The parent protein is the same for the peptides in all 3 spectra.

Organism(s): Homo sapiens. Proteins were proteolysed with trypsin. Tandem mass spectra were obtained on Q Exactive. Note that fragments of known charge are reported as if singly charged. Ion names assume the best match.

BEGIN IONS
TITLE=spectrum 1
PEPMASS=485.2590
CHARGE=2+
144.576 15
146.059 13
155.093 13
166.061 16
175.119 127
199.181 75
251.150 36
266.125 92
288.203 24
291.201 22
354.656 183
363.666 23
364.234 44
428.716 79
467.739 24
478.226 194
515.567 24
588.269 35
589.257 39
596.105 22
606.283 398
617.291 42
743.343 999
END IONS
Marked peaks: {"743.343": "y6", "606.283": "y5", "478.226": "y4", "175.119": "y1", "266.125": "int. HQ", "428.716": "y7(2+)", "199.181": "a2", "364.234": "b3", "589.257": "y5-NH3", "251.150": "int. LH", "588.269": "y5-H2O", "363.666": "y6-NH3(2+)"}
Putative peptide: LLHQSTDR (99%)

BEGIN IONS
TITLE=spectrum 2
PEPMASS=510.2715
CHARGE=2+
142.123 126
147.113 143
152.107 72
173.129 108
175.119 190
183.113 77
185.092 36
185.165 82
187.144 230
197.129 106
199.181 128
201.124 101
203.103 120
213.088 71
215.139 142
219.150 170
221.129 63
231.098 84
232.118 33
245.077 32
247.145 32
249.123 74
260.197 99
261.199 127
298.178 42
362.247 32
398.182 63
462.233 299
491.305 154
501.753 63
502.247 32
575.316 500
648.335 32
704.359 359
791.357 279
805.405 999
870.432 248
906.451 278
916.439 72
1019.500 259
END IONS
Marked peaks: {"805.405": "y7", "575.316": "y5", "704.359": "y6", "462.233": "y4", "906.451": "y8", "187.144": "a2", "175.119": "y1", "215.139": "b2", "203.103": "int. TT", "173.129": "int. LS-CO", "197.129": "b2-H2O", "201.124": "int. LS", "231.098": "int. TE", "183.113": "int. LS-H2O", "213.088": "int. TE-H2O", "298.178": "b3-H2O", "185.092": "int. TT-H2O"}
Putative peptide: LTTELSAER (99%)

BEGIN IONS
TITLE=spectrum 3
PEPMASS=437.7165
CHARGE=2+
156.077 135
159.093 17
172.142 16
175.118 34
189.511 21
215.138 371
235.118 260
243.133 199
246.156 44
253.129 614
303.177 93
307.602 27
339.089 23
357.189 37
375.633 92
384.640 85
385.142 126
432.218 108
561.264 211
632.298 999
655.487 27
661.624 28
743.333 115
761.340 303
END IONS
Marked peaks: {"632.298": "y6", "215.138": "a2", "761.340": "y7", "561.264": "y5", "243.133": "b2", "743.333": "y7-H2O", "432.218": "y4", "303.177": "y3", "246.156": "y2", "175.118": "y1"}
Putative peptide: LEAEEGAR (99%)

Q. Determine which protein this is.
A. Myosin-14 (MYH14, Q7Z406).